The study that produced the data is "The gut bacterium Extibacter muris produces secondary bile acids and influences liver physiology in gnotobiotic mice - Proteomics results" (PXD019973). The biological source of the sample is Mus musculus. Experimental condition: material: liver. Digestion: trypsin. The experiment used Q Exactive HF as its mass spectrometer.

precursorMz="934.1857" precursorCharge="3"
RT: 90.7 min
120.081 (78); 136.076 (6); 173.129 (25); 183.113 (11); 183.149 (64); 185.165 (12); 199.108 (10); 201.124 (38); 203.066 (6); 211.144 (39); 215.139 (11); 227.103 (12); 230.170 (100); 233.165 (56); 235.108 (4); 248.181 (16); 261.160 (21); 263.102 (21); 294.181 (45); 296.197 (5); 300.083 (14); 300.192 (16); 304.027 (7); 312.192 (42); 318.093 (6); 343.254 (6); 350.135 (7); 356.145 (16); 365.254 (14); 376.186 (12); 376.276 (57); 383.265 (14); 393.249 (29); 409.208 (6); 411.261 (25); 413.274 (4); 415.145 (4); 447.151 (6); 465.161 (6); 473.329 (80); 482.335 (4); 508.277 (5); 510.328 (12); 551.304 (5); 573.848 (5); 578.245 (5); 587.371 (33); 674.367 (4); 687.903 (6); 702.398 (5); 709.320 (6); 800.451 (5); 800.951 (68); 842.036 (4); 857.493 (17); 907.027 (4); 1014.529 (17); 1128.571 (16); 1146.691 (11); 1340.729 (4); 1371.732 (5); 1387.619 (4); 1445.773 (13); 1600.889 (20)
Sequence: LFDSDPITVVLPEEVSK(+229.16)DNPK(+229.16)
Conf.: 99%
Competing matches: n/a
PTMs: a TMT 6/10/11-plex tag on K17 and a TMT 6/10/11-plex tag on K21
Molecular formula: C121[13C]8H208N26[15N]2O40
Calculated monoisotopic mass: 2799.5312 Da
Error: +1.5 ppm
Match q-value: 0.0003
Protein: Clusterin (Clu, Q06890)
Organism: Mus musculus
Observed mass: 2799.535 Da
What each peak is: 120.081 -> immonium F; 230.170 -> whole tag; 233.165 -> a2; 261.160 -> b2; 294.181 -> int. PIT-H2O; 300.083 -> int. DSD-H2O; 300.192 -> int. TVV; 312.192 -> int. PIT; 318.093 -> int. DSD; 350.135 -> int. FDS; 356.145 -> int. PEE; 376.186 -> b3; 376.276 -> y1; 411.261 -> int. PITV; 413.274 -> int. ITVV; 415.145 -> int. DSDP; 465.161 -> int. FDSD; 473.329 -> y2; 510.328 -> int. PITVV; 573.848 -> y6^2+; 578.245 -> b5; 587.371 -> y3; 674.367 -> int. SK(+229.16)DN; 687.903 -> y8^2+; 702.398 -> y4; 800.951 -> y10^2+; 857.493 -> y11^2+; 907.027 -> y12^2+; 1146.691 -> y6; 1600.889 -> y10